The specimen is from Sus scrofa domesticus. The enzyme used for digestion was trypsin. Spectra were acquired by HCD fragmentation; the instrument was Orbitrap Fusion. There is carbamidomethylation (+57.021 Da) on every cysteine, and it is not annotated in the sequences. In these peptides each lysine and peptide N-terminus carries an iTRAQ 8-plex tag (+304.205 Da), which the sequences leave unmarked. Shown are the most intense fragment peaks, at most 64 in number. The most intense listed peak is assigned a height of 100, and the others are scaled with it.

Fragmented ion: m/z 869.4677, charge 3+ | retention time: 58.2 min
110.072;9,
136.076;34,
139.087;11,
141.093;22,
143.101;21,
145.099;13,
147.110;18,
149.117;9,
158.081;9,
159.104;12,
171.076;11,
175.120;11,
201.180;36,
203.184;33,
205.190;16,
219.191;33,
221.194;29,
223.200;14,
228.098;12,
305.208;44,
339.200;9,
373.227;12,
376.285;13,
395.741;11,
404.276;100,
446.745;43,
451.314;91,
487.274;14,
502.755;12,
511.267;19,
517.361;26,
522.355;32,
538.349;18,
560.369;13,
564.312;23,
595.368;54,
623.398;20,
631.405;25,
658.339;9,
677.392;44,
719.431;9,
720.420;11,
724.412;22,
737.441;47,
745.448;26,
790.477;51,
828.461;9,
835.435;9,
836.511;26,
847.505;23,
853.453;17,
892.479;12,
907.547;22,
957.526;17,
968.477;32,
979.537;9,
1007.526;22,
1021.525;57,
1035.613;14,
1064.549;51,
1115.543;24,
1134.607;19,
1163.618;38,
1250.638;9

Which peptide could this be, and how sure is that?
VCLLGCGVSTGYGAAVNTAK - 99%

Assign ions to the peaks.
136.076 is Imm-Y; 376.285 is a1; 404.276 is b1; 451.314 is y1; 522.355 is y2; 564.312 is b2; 623.398 is y3; 677.392 is b3; 719.431 is y4-H2O; 720.420 is y4-NH3; 737.441 is y4; 790.477 is b4; 836.511 is y5; 847.505 is b5; 907.547 is y6; 979.537 is a6; 1007.526 is b6; 1035.613 is y8; 1064.549 is b7; 1163.618 is b8; 1250.638 is b9

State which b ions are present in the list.
b1, b2, b3, b4, b5, b6, b7, b8 and b9.

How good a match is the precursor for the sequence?
The expected m/z is 869.4679, making the error -0.2 ppm.

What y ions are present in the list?
y1, y2, y3, y4, y5, y6 and y8.

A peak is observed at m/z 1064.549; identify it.
Assignment for m/z 1064.549: b7, i.e. the first 7 residues (VCLLGCG), charge 1+.